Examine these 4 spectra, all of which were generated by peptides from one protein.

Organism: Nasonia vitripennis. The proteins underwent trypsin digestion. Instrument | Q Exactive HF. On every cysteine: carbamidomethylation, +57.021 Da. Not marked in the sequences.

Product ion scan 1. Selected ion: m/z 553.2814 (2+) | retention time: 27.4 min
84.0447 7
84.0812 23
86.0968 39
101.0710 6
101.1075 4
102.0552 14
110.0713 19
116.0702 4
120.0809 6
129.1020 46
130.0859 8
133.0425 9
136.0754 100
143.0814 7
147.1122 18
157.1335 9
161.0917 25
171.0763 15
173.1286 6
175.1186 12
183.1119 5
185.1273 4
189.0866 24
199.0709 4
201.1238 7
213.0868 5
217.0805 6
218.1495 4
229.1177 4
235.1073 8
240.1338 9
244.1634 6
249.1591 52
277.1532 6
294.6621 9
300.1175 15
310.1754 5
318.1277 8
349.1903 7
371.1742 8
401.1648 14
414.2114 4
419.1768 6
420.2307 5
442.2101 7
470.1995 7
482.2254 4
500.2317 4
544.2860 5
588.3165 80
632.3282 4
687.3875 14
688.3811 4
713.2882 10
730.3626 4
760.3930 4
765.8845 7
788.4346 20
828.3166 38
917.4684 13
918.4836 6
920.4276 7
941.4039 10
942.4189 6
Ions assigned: 147.1122 y1, 218.1495 y2, 349.1903 y3, 420.2307 y4, 588.3165 y6, 294.6621 y6(2+), 687.3875 y7, 788.4346 y8, 917.4684 y9, 189.0866 b2, 318.1277 b3, 419.1768 b4, 129.1020 y1-H2O, 130.0859 y1-NH3, 201.1238 y2-NH3, 171.0763 b2-H2O, 300.1175 b3-H2O, 401.1648 b4-H2O, 500.2317 b5-H2O, 161.0917 a2, 240.1338 PAA internal, 371.1742 PAAM internal, 442.2101 PAAMA internal, 84.0447 imm(E-H2O), 84.0812 imm(K-NH3), 101.1075 imm(K), 102.0552 imm(E)
First choice: TSETVPAAMAK, probability 99%

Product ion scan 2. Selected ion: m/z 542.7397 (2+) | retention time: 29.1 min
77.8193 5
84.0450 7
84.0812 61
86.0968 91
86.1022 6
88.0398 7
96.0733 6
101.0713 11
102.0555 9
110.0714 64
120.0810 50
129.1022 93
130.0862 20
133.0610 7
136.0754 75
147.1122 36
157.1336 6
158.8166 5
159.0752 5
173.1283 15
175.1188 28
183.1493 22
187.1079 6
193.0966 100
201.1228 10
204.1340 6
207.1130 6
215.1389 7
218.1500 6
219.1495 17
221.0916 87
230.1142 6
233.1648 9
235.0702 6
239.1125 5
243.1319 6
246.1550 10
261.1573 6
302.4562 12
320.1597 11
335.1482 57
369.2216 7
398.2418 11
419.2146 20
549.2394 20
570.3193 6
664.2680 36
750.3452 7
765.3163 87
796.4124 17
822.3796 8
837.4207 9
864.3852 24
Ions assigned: 175.1188 y1, 335.1482 y2, 549.2394 y4, 664.2680 y5, 765.3163 y6, 864.3852 y7, 221.0916 b2, 320.1597 b3, 193.0966 a2, 173.1283 VT-CO internal, 201.1228 VT internal, 88.0398 imm(D), 136.0754 imm(Y)
First choice: GYVTDVDCR, probability 99%

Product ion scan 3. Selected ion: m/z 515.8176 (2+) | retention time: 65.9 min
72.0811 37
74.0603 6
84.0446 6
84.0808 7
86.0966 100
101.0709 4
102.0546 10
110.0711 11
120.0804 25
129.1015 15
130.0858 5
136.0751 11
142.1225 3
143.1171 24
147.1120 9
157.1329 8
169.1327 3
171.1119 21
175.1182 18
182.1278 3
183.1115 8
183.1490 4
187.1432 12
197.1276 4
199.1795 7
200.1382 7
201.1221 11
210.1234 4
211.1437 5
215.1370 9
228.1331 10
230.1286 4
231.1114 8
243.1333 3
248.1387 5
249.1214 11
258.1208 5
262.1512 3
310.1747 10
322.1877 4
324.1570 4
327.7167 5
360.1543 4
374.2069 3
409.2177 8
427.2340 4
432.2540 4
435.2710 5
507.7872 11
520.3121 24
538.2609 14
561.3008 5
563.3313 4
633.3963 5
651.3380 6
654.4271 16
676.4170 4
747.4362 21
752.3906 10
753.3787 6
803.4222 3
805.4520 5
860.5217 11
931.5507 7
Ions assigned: 147.1120 y1, 310.1747 y2, 520.3121 y4, 633.3963 y5, 747.4362 y6, 860.5217 y7, 931.5507 y8, 171.1119 b2, 129.1015 y1-H2O, 130.0858 y1-NH3, 143.1171 a2, 183.1490 LP-CO internal, 200.1382 IN-CO internal, 211.1437 LP internal, 228.1331 IN internal, 374.2069 PIY internal, 72.0811 imm(V), 84.0808 imm(K-NH3), 86.0966 imm(L/I), 136.0751 imm(Y)
First choice: VAINLPIYK, probability 99%
Probably co-isolated: EFTLEFSR, charge 2, m/z 514.76; its peaks: 175.1182 y1, 262.1512 y2, 409.2177 y3, 538.2609 y4, 651.3380 y5, 752.3906 y6

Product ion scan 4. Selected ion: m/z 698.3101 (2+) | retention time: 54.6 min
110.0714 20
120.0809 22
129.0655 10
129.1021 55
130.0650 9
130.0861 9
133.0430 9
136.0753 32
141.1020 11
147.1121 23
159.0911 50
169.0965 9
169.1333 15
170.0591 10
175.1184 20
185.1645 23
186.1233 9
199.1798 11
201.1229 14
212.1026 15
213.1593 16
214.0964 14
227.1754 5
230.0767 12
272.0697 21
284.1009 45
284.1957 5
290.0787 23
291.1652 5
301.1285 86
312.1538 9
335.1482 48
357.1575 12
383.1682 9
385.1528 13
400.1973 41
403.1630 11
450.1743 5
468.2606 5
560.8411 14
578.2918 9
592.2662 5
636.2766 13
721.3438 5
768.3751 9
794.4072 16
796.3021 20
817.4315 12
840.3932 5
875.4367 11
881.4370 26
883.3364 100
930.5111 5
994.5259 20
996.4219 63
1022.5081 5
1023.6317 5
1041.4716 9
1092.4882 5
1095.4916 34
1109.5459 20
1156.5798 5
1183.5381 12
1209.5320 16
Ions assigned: 175.1184 y1, 335.1482 y2, 450.1743 y3, 636.2766 y5, 796.3021 y6, 883.3364 y7, 996.4219 y8, 1095.4916 y9, 1209.5320 y10, 301.1285 b2, 400.1973 b3, 284.1009 b2-NH3, 383.1682 b3-NH3, 185.1645 VI-CO internal, 201.1229 IS internal, 213.1593 VI internal, 133.0430 imm(C(cam)), 159.0911 imm(W)
First choice: WNVISCSVDCR, probability 99%

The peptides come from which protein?
Glutamate--cysteine ligase (100121797, A0A7M7G6R7).

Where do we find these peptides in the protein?
VAINLPIYK (201-209), GYVTDVDCR (291-299), WNVISCSVDCR (300-310), TSETVPAAMAK (618-628).

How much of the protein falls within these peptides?
40 of 636 residues, which is 6%.